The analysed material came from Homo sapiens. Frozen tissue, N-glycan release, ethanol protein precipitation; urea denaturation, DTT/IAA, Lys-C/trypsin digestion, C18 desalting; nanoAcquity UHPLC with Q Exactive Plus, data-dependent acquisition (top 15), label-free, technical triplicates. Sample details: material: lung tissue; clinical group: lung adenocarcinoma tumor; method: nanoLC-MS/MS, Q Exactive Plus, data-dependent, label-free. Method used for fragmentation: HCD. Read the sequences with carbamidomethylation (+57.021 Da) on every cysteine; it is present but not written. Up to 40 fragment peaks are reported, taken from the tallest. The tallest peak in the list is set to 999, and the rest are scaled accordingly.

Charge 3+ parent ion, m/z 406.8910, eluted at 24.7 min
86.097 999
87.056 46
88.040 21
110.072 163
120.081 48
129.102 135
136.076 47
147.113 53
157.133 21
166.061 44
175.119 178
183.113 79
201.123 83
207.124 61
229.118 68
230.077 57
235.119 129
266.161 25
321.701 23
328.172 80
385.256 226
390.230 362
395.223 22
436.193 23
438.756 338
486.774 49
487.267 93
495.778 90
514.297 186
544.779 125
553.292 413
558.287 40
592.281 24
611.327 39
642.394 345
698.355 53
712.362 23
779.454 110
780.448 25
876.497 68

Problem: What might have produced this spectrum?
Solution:
1) LDNPHKEPIR (almost certain)

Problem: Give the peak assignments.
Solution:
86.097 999 imm L/I
87.056 46 imm N
88.040 21 imm D
110.072 163 imm H
120.081 48 none
129.102 135 none
136.076 47 none
147.113 53 none
157.133 21 none
166.061 44 none
175.119 178 y1
183.113 79 none
201.123 83 a2
207.124 61 PH-CO internal
229.118 68 b2
230.077 57 DN internal
235.119 129 PH internal
266.161 25 HK internal
321.701 23 y5++
328.172 80 none
385.256 226 y3
390.230 362 y6++
395.223 22 none
436.193 23 none
438.756 338 y7++
486.774 49 y8-H2O++
487.267 93 y8-NH3++
495.778 90 y8++
514.297 186 y4
544.779 125 y9-NH3++
553.292 413 y9++
558.287 40 none
592.281 24 none
611.327 39 none
642.394 345 y5
698.355 53 none
712.362 23 none
779.454 110 y6
780.448 25 none
876.497 68 y7

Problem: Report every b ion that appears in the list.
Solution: b2.

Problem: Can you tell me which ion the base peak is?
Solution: What appears at m/z 86.097 is imm L/I, namely the immonium ion of leucine or isoleucine.